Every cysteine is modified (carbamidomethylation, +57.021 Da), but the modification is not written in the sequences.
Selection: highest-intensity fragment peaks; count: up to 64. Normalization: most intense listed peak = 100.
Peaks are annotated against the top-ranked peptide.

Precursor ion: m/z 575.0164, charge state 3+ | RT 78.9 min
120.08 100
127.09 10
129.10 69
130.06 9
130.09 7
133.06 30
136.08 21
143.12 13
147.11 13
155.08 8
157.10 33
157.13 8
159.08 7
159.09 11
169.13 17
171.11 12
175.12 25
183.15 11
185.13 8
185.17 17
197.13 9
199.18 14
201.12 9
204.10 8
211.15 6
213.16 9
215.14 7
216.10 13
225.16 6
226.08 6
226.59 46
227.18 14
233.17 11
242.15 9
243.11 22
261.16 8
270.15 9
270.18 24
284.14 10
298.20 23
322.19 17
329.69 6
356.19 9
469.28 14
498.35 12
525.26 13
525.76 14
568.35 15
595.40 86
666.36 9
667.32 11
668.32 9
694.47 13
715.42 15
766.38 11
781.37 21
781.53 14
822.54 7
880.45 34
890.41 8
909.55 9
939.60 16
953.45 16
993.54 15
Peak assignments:
175.12 → y1
498.35 → y4
595.40 → y5
298.20 → y5++
694.47 → y6
822.54 → y7
909.55 → y8
243.11 → b2
356.19 → b3
469.28 → b4
568.35 → b5
715.42 → b6
226.08 → b2-NH3
120.08 → imm(F)
Potential peptides:
#1 NQILVFVSQVPPILR | 99%
Mods: none; Calculated monoisotopic mass: 1722.0192 Da; Matched intensity: 33%; Bonds covered: 11 of 14; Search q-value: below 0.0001; Stretches of unproven order: N1-Q2, P12-L14

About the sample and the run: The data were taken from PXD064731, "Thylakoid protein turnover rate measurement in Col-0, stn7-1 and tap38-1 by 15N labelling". The sample comes from Arabidopsis thaliana. Thylakoid proteins reduced (TCEP), alkylated (iodoacetamide), trypsin in-solution digest, C18 desalting; nano-LC (Ultimate 3000, PepMap C18) on Orbitrap Exploris 240 with a long acetonitrile gradient; 15N metabolic labelling for turnover. Sample details: strain: Col-0; genotype: wild type; treatment: 15N metabolic labelling. Proteins were cut into peptides with trypsin. Acquired on Orbitrap Exploris 240 with HCD.